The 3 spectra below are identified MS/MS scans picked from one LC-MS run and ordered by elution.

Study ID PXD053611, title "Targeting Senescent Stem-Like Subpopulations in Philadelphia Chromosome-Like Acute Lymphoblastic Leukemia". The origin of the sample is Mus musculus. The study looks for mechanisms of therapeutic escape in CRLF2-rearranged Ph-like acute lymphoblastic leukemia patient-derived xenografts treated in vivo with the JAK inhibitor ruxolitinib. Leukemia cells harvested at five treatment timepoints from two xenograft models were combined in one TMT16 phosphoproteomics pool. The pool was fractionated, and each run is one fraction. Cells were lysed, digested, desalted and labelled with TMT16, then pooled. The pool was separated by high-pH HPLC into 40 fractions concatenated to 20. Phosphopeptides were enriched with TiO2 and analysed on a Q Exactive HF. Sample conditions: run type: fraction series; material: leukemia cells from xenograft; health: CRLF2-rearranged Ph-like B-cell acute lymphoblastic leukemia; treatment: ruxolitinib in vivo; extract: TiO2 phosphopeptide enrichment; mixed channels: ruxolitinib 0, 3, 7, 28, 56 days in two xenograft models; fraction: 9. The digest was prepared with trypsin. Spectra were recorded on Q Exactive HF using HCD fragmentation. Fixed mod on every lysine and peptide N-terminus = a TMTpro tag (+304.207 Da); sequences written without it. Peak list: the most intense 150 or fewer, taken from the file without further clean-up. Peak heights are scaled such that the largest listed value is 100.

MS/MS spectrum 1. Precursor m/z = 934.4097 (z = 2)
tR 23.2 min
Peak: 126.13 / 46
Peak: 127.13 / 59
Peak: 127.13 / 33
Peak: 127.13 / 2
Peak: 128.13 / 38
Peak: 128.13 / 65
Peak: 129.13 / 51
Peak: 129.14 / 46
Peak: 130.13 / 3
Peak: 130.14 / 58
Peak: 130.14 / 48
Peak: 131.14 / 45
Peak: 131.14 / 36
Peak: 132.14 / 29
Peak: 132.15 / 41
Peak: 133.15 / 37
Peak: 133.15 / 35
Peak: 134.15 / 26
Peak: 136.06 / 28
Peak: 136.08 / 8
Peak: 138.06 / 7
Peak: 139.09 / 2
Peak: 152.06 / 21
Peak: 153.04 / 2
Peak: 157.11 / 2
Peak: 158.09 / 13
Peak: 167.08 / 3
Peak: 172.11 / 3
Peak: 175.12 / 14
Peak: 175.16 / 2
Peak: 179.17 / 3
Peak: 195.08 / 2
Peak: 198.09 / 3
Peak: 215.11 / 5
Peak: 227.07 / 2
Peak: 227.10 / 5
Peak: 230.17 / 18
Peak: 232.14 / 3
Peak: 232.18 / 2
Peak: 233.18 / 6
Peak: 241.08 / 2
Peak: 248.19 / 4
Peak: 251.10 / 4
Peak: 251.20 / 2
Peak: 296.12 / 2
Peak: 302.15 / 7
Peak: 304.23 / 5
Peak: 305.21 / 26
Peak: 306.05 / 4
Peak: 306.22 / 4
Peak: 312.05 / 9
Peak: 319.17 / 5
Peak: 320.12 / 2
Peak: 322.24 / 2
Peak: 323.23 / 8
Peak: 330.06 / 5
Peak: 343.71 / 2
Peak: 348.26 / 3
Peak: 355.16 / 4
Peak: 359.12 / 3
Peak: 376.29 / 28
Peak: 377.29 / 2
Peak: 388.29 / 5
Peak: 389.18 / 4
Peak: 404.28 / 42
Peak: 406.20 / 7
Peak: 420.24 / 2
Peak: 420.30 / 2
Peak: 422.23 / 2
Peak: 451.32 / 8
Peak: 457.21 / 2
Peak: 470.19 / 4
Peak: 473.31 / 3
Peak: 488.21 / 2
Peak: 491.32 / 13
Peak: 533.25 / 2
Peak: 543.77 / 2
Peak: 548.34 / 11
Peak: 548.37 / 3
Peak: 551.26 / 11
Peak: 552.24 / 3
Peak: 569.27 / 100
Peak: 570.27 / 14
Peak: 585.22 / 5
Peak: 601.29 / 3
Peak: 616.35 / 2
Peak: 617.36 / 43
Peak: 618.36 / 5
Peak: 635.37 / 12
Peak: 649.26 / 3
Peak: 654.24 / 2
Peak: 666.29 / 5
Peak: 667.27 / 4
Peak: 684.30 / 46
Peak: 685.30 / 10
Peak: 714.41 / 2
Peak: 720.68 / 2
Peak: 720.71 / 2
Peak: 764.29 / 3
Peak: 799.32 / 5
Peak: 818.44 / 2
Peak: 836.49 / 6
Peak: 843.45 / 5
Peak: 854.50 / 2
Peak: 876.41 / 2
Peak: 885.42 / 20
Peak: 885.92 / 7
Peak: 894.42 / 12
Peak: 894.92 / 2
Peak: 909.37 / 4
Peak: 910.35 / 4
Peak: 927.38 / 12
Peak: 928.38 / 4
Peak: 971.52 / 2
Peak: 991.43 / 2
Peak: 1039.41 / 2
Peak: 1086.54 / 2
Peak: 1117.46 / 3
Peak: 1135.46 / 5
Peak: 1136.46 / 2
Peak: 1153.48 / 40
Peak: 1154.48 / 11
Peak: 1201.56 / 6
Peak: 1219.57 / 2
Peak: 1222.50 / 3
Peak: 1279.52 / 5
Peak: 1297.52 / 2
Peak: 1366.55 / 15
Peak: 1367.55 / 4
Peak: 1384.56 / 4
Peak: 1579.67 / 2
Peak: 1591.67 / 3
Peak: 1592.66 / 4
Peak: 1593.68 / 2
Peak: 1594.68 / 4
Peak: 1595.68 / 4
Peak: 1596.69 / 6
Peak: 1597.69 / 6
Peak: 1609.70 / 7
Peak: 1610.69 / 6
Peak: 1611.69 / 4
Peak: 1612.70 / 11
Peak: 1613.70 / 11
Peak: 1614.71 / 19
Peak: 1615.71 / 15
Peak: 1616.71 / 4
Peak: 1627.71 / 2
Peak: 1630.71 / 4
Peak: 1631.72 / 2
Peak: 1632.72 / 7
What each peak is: 175.12 (y1), 232.14 (y2), 319.17 (y3), 406.20 (y4), 569.27 (y5), 684.30 (y6), 799.32 (y7), 927.38 (y8), 1153.48 (y10), 404.28 (b1), 491.32 (b2), 548.34 (b3), 157.11 (y1-18), 158.09 (y1-17), 215.11 (y2-17), 302.15 (y3-17), 389.18 (y4-17), 551.26 (y5-18), 552.24 (y5-17), 666.29 (y6-18), 667.27 (y6-17), 909.37 (y8-18), 910.35 (y8-17), 1135.46 (y10-18), 1222.50 (y11-98), 1279.52 (y12-98), 1366.55 (y13-98), 473.31 (b2-18), 617.36 (b4-98), 714.41 (b5-98), 843.45 (b6-98), 971.52 (b7-98), 1086.54 (b8-98), 1201.56 (b9-98), 376.29 (a1), 885.42 (precursor-98^2), 227.10 (internal PE), 251.10 (internal YS), 355.16 (internal PEQ), 359.12 (internal QDD), 470.19 (internal PEQD), 585.22 (internal PEQDD), 136.08 (immonium Y), 305.21 (tag ion), 126.13 (reporter), 127.13 (reporter), 127.13 (reporter), 127.13 (reporter), 128.13 (reporter), 128.13 (reporter), 129.13 (reporter), 129.14 (reporter), 130.13 (reporter), 130.14 (reporter), 130.14 (reporter), 131.14 (reporter), 131.14 (reporter), 132.14 (reporter), 132.15 (reporter), 133.15 (reporter), 133.15 (reporter), 134.15 (reporter), 306.22 (tag ion M+1), 377.29 (a1 M+1), 570.27 (y5 M+1), 618.36 (b4-98 M+1), 685.30 (y6 M+1), 885.92 (precursor-98^2 M+1), 928.38 (y8 M+1), 1136.46 (y10-18 M+1), 1154.48 (y10 M+1), 1367.55 (y13-98 M+1)
Shortlist:
1. VSGS(ph)PEQDDYSSGR: 99%

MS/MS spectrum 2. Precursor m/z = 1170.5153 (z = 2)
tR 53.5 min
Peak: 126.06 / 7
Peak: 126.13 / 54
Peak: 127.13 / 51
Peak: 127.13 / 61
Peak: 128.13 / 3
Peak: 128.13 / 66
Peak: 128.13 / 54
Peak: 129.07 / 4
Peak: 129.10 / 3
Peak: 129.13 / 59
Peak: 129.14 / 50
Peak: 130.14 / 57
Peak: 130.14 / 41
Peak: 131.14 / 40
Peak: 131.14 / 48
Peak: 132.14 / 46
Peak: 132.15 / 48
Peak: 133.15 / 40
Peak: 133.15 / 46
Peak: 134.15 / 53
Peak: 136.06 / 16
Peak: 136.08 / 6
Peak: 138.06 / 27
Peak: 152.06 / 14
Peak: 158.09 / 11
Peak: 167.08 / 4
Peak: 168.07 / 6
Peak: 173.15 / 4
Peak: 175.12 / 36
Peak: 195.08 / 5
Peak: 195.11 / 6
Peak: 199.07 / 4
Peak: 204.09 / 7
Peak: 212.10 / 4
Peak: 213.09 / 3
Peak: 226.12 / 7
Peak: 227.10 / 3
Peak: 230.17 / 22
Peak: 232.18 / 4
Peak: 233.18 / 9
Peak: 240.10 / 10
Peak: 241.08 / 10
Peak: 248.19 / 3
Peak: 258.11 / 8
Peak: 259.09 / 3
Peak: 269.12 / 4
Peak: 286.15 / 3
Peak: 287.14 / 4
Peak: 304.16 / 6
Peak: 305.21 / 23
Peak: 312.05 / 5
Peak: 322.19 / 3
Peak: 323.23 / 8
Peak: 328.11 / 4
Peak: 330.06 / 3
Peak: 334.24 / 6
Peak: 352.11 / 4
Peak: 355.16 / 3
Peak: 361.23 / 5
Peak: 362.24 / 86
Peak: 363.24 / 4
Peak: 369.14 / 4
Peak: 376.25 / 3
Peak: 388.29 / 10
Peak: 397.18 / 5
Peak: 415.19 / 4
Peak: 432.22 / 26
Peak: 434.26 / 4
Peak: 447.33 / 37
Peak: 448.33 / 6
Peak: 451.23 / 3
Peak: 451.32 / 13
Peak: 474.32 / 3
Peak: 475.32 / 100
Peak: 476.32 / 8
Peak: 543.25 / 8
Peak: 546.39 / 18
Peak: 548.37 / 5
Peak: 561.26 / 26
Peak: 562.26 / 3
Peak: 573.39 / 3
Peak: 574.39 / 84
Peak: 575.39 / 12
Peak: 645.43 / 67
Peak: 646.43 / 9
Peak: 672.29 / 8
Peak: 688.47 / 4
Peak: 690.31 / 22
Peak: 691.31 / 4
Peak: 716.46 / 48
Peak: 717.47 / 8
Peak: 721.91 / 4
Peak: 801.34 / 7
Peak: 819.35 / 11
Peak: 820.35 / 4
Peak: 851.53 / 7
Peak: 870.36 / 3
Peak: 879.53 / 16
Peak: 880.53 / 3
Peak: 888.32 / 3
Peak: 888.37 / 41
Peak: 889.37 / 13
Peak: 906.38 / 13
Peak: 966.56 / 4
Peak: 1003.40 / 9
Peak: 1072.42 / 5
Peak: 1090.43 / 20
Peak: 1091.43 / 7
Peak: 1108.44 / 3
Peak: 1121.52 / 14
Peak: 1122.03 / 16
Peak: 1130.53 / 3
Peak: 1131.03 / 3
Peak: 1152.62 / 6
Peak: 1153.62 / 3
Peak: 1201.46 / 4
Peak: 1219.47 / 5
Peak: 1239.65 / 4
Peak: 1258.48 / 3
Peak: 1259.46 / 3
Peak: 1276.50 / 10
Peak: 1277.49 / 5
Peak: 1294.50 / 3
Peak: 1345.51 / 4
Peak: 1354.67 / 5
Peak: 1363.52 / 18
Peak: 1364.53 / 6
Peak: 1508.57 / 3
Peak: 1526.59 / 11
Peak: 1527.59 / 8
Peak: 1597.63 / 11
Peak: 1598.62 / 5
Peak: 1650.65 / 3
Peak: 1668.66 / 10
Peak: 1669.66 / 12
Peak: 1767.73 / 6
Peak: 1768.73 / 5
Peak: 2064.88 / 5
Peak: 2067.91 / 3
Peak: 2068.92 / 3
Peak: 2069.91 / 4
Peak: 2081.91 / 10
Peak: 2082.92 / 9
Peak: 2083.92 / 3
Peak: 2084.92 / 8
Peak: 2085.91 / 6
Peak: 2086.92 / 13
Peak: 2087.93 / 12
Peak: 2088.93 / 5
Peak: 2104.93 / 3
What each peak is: 175.12 (y1), 304.16 (y2), 432.22 (y3), 561.26 (y4), 690.31 (y5), 819.35 (y6), 362.24 (b1), 475.32 (b2), 574.39 (b3), 645.43 (b4), 716.46 (b5), 879.53 (b6), 966.56 (b7), 1152.62 (b9), 1239.65 (b10), 1354.67 (b11), 158.09 (y1-17), 286.15 (y2-18), 287.14 (y2-17), 415.19 (y3-17), 543.25 (y4-18), 672.29 (y5-18), 801.34 (y6-18), 888.37 (y7-98), 1003.40 (y8-98), 1090.43 (y9-98), 1219.47 (y10-98), 1276.50 (y11-98), 1363.52 (y12-98), 1526.59 (y13-98), 1597.63 (y14-98), 1668.66 (y15-98), 1767.73 (y16-98), 334.24 (a1), 447.33 (a2), 546.39 (a3), 688.47 (a5), 851.53 (a6), 1121.52 (precursor-98^2), 240.10 (internal EQ-18), 241.08 (internal EE-18), 258.11 (internal EQ), 259.09 (internal EE), 136.08 (immonium Y), 305.21 (tag ion), 126.13 (reporter), 127.13 (reporter), 127.13 (reporter), 128.13 (reporter), 128.13 (reporter), 128.13 (reporter), 129.13 (reporter), 129.14 (reporter), 130.14 (reporter), 130.14 (reporter), 131.14 (reporter), 131.14 (reporter), 132.14 (reporter), 132.15 (reporter), 133.15 (reporter), 133.15 (reporter), 134.15 (reporter), 363.24 (b1 M+1), 448.33 (a2 M+1), 476.32 (b2 M+1), 562.26 (y4 M+1), 575.39 (b3 M+1), 646.43 (b4 M+1), 691.31 (y5 M+1), 717.47 (b5 M+1), 820.35 (y6 M+1), 880.53 (b6 M+1), 889.37 (y7-98 M+1), 1091.43 (y9-98 M+1), 1122.03 (precursor-98^2 M+1), 1153.62 (b9 M+1), 1277.49 (y11-98 M+1), 1364.53 (y12-98 M+1), 1527.59 (y13-98 M+1), 1598.62 (y14-98 M+1), 1669.66 (y15-98 M+1), 1768.73 (y16-98 M+1)
Shortlist:
1. GLVAAYSGESDS(ph)EEEQER: 98%

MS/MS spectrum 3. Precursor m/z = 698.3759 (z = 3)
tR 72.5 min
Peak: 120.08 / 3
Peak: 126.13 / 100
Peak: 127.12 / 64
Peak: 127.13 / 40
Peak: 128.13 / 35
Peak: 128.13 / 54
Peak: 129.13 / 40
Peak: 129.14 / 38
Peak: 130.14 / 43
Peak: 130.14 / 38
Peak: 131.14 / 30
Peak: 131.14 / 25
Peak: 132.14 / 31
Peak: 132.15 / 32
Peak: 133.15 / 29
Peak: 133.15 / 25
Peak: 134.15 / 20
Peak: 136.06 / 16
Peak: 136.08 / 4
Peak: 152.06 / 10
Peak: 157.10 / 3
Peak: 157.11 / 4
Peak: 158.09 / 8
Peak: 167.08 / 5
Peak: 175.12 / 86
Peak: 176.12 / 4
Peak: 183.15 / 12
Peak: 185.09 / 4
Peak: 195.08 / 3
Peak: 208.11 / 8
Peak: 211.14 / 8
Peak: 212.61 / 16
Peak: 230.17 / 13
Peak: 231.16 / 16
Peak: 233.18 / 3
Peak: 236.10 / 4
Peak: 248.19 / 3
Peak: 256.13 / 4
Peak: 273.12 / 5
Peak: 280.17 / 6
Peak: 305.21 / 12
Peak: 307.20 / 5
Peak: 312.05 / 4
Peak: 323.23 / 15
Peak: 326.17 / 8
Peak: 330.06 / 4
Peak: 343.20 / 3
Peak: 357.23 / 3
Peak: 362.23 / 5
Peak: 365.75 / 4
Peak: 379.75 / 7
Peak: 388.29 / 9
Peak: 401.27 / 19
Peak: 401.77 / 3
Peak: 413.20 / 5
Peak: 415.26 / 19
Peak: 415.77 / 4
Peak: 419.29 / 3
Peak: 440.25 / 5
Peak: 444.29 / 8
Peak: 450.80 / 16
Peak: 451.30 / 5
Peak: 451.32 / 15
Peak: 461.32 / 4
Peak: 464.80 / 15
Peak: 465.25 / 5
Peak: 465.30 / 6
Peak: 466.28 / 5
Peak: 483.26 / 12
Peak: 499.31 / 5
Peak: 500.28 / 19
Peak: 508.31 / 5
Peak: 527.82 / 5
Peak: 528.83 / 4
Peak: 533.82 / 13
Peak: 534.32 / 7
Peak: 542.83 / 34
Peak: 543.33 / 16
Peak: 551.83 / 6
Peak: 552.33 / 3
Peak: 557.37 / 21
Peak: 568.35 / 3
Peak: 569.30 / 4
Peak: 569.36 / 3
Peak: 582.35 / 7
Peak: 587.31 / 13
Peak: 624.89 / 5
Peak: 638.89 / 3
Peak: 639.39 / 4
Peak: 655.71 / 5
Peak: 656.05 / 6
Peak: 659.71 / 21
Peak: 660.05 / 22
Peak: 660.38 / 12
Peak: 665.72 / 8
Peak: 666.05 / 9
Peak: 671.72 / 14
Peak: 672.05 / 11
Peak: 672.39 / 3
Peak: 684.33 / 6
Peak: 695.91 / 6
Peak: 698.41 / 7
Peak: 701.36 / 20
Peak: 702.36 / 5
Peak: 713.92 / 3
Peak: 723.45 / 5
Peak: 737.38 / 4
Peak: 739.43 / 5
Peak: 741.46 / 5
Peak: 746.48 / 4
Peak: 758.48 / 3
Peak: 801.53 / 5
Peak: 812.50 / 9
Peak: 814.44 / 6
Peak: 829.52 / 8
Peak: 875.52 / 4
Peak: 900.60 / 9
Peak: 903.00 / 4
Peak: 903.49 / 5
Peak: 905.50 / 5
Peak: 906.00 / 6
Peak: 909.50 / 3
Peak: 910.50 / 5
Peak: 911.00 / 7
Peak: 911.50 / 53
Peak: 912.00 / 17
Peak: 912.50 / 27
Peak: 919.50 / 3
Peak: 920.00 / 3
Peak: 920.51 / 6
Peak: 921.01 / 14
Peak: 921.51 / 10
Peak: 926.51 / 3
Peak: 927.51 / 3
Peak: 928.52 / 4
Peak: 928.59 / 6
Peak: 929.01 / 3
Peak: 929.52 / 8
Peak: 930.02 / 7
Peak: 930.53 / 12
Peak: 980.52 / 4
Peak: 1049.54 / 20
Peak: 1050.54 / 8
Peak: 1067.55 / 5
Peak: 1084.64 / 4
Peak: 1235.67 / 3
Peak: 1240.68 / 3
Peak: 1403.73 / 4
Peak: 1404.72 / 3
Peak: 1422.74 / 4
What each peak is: 175.12 (y1), 500.28 (y4), 587.31 (y5), 701.36 (y6), 814.44 (y7), 911.50 (y8), 461.32 (b1), 231.16 (b1^2), 758.48 (b4), 379.75 (b4^2), 829.52 (b5), 415.26 (b5^2), 928.59 (b6), 464.80 (b6^2), 508.31 (b7^2), 157.11 (y1-18), 158.09 (y1-17), 273.12 (y2-17), 483.26 (y4-17), 569.30 (y5-18), 684.33 (y6-17), 980.52 (y9-98), 1067.55 (y10-98), 557.37 (b2-17), 741.46 (b4-17), 812.50 (b5-17), 499.31 (b7-18^2), 1084.64 (b8-98), 542.83 (b8-98^2), 801.53 (a5), 900.60 (a6), 665.72 (precursor-98^3), 157.10 (internal PS-28), 167.08 (internal PS-18), 183.15 (internal IP-28), 185.09 (internal PS), 211.14 (internal IP), 256.13 (internal PSA), 326.17 (internal PLD), 413.20 (internal SPLD), 305.21 (tag ion), 126.13 (reporter), 127.12 (reporter), 127.13 (reporter), 128.13 (reporter), 128.13 (reporter), 129.13 (reporter), 129.14 (reporter), 130.14 (reporter), 130.14 (reporter), 131.14 (reporter), 131.14 (reporter), 132.14 (reporter), 132.15 (reporter), 133.15 (reporter), 133.15 (reporter), 134.15 (reporter), 176.12 (y1 M+1), 415.77 (b5^2 M+1), 465.30 (b6^2 M+1), 543.33 (b8-98^2 M+1), 666.05 (precursor-98^3 M+1), 702.36 (y6 M+1), 912.50 (y8 M+1)
Shortlist:
1. RIPSAVSS(ph)PLNSPLDR: 95%